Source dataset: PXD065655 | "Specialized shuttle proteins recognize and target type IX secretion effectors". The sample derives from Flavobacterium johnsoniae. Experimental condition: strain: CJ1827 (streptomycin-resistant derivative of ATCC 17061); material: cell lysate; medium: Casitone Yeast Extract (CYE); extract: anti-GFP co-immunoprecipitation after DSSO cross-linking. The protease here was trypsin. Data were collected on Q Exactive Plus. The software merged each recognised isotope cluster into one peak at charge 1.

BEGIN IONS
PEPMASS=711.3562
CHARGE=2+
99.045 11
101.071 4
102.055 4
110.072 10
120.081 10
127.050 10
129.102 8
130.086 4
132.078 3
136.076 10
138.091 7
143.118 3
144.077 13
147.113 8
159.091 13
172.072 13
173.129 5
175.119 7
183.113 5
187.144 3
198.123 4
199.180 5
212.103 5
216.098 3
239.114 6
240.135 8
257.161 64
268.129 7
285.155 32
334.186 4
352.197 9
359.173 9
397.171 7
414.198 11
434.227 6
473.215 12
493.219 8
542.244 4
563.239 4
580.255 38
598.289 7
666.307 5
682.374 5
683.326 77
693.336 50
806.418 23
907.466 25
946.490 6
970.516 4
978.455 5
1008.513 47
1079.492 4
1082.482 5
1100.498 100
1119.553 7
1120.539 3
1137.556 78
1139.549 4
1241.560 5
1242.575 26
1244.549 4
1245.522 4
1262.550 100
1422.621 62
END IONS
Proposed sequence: [Carbamidomethyl]-NLETTILSSC[Carbamidomethyl]AR
Probability correct: 0.75
Peak labels: 102.055 imm(E); 144.077 a1; 172.072 b1; 175.119 y1; 257.161 a2; 268.129 b2-17; 285.155 b2; 397.171 b3-17; 414.198 b3; 493.219 y4; 580.255 y5; 598.289 b5-18; 693.336 y6; 806.418 y7; 907.466 y8; 1008.513 y9; 1119.553 y10-18; 1120.539 y10-17; 1137.556 y10